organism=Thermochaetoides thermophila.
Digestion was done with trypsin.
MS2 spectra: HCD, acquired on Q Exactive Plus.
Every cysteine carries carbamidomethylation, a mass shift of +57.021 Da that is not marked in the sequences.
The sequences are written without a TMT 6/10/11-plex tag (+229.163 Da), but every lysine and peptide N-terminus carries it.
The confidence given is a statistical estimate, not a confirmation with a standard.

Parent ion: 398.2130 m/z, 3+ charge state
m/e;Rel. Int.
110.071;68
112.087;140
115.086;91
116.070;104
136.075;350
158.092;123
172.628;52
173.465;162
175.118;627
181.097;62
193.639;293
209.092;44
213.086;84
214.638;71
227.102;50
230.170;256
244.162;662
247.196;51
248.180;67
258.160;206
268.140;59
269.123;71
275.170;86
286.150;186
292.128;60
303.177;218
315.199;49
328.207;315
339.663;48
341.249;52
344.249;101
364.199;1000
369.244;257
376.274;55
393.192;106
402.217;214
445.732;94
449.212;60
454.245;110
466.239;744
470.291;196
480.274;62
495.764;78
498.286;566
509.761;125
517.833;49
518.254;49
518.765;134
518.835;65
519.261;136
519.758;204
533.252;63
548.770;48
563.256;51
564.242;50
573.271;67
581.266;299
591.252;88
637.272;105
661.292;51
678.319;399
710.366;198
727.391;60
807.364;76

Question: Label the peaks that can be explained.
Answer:
175.118 y1 +R
303.177 y2 +Q
466.239 y3 +Y
581.266 y4 +D
678.319 y5 +P
339.663 y5^2+
807.364 y6 +E
193.639 b1^2+ +R
258.160 b2^2+ +E
727.391 b4 +PD
364.199 b4^2+
445.732 b5^2+ +Y
509.761 b6^2+ +Q
158.092 y1-NH3
286.150 y2-NH3
449.212 y3-NH3
563.256 y4-H2O
564.242 y4-NH3
661.292 y5-NH3
498.286 b2-NH3
710.366 b4-NH3
209.092 internal EP-H2O
213.086 internal PD
227.102 internal EP
292.128 internal YQ
112.087 R-NH3 immonium
136.075 Y immonium
230.170 whole tag

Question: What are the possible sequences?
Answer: REPDYQR
Estimated confidence: near certain

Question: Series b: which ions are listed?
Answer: b1, b2, b4, b5 and b6.